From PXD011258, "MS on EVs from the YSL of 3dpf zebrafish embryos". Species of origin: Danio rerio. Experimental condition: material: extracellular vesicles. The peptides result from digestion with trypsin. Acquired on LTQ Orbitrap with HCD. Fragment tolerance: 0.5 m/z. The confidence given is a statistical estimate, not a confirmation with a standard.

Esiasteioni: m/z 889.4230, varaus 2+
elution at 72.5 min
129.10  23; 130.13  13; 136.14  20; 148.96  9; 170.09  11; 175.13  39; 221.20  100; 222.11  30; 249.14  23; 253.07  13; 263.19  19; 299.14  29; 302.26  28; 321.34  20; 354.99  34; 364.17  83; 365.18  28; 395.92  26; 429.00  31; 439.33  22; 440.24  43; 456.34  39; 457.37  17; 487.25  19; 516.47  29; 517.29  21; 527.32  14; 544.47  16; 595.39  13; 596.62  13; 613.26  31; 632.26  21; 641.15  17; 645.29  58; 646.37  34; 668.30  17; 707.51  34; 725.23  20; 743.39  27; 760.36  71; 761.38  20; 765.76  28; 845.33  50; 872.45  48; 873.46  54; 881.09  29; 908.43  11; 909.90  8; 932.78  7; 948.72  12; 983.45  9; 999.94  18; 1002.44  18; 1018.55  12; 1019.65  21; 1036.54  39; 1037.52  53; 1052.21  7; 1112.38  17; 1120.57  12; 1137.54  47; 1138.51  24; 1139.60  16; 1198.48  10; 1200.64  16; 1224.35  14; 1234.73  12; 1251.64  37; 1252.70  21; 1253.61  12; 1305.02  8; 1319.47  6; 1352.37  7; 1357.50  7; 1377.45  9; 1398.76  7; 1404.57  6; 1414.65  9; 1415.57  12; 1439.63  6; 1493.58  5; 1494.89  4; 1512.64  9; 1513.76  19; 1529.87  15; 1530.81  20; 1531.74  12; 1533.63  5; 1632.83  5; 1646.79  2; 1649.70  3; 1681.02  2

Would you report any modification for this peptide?
No.

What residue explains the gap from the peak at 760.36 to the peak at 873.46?
The gap is 113.10, which matches leucine or isoleucine (L/I), residue mass 113.08.

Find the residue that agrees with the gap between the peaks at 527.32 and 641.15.
Measured gap 113.83 versus residue mass 114.04: a match to asparagine (N).

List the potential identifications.
TFDYNTYIDEVNRK
ID confidence: confident

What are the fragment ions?
129.10 y1-H2O+, 136.14 Y immonium, 221.20 a2+, 249.14 b2+, 364.17 b3+, 365.18 b3+ isotope, 527.32 b4+, 613.26 a5+, 641.15 b5+, 645.29 y5+, 725.23 b6-NH3+, 743.39 y6-NH3+, 760.36 y6+, 761.38 y6+ isotope, 873.46 y7+, 1018.55 y8-H2O+ or b8+, 1036.54 y8+, 1120.57 y9-NH3+, 1137.54 y9+, 1138.51 y9+ isotope, 1251.64 y10+, 1252.70 y10+ isotope, 1414.65 y11+